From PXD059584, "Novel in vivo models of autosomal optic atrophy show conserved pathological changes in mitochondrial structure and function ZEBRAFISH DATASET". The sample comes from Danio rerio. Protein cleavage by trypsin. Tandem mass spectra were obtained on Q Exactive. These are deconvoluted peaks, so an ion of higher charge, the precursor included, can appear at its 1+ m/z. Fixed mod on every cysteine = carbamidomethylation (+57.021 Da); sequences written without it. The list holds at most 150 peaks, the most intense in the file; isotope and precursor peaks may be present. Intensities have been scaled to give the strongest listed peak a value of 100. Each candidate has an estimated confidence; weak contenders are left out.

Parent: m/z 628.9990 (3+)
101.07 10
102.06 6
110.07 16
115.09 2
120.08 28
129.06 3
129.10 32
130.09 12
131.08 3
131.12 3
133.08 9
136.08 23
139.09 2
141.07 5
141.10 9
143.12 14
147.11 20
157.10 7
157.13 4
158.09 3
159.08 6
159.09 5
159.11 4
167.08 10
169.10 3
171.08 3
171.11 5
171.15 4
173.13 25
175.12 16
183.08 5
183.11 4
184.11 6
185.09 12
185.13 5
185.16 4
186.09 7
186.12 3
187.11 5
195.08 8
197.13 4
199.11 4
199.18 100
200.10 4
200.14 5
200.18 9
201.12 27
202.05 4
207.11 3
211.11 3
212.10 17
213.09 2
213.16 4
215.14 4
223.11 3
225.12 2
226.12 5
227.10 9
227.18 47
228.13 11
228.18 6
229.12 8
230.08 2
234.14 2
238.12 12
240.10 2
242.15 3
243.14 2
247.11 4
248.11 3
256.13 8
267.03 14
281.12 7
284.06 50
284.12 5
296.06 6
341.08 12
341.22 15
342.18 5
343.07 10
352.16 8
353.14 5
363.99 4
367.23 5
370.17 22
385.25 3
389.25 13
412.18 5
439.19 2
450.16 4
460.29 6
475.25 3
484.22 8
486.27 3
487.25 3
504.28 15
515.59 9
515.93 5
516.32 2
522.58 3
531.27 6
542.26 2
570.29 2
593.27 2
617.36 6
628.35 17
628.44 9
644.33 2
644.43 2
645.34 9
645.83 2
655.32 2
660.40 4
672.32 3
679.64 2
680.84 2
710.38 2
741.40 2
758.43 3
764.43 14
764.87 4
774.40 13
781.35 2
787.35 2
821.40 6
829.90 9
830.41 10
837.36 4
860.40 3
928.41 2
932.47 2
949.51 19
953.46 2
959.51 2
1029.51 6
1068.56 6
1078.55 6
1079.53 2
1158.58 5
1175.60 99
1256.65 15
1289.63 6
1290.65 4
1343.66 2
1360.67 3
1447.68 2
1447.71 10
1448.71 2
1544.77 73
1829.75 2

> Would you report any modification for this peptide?
No modification to report.

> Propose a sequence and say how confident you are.
ILNPSANPEGQFIDNKK - 99%

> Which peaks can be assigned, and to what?
199.18 a2+, 1175.60 y10+, 1544.77 y14+, 227.18 b2+, 129.10 y1-H2O+, 120.08 imm. F, 201.12 internal ID-CO, 370.17 internal NPSA, 147.11 y1+, 949.51 y8+, 212.10 internal NP, 504.28 y4+, 341.22 b3+, 764.43 y6+, 389.25 y3+, 185.09 internal PS, 238.12 internal PSA-H2O, 130.09 y1-NH3+, 228.13 internal LN, 1447.71 y13+, 167.08 internal PS-H2O, 101.07 imm. Q, 830.41 y15++ 13C, 515.59 y14+++, 200.18 a2+ 13C, 645.34 y11++, 829.90 y15++, 227.10 internal PE, 256.13 internal PSA, 229.12 internal ID, 157.10 internal PS-CO, 186.09 internal AN, 184.11 internal NP-CO, 1289.63 y11+, 617.36 y5+, 1078.55 y9+, 102.06 imm. E, 228.18 b2+ 13C, 821.40 y15-NH3++, 159.08 internal SA, 141.07 internal SA-H2O, 200.14 internal LN-CO, 1158.58 y10-NH3+, 515.93 y14+++ 13C, 412.18 internal ANPE, 284.12 internal PEG, 199.11 internal PE-CO, 672.32 y12-NH3++, 1360.67 y12+, 486.27 y4-H2O+, 487.25 y4-NH3+, 475.25 y8++, 131.08 internal SA-CO, 158.09 internal AN-CO, 1448.71 y13+ 13C, 680.84 y12++, 932.47 y8-NH3+, 1343.66 y12-NH3+, 710.38 b7+